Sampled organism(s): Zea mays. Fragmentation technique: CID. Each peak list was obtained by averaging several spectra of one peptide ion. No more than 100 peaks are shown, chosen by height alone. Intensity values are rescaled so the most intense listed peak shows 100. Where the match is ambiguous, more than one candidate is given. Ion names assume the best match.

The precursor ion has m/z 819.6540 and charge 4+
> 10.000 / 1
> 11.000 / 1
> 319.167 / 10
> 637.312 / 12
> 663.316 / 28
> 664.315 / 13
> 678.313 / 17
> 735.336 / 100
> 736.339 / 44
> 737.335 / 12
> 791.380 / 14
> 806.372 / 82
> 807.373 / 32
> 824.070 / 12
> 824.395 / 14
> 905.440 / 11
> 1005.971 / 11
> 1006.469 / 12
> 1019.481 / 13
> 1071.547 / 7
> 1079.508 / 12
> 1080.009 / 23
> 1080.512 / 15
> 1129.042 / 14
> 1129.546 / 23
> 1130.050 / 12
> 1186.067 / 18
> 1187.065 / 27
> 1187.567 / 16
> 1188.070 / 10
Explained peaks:
m/z 319.167: y3
m/z 678.313: y6
m/z 735.336: y7
m/z 806.372: y8
m/z 905.440: y9
m/z 1019.481: y10
m/z 663.316: b5
m/z 1071.547: b9
m/z 1005.971: b17^2+
m/z 1079.508: b18^2+
m/z 1129.042: b19^2+
m/z 1186.067: b20^2+
m/z 824.070: b21^3+
m/z 664.315: b5 M+1
m/z 736.339: y7 M+1
m/z 737.335: y7 M+2
m/z 807.373: y8 M+1
m/z 824.395: b21^3+ M+1
m/z 1006.469: b17^2+ M+1
m/z 1080.009: b18^2+ M+1
m/z 1080.512: b18^2+ M+2
m/z 1129.546: b19^2+ M+1
m/z 1130.050: b19^2+ M+2
Best candidate: DRPFFPPTINSPELHDFFVNVAGEMVGSR
Certainty: 0.90
Mods: none; Formula: C149H219N39O43S; Monoisotopic mass: 3274.5870 Da; Share of listed intensity explained: 87%; Bonds covered: 10 of 28; Order taken from the database: D1-F5, P6-I9, N10-F17, E24-V26, G27-R29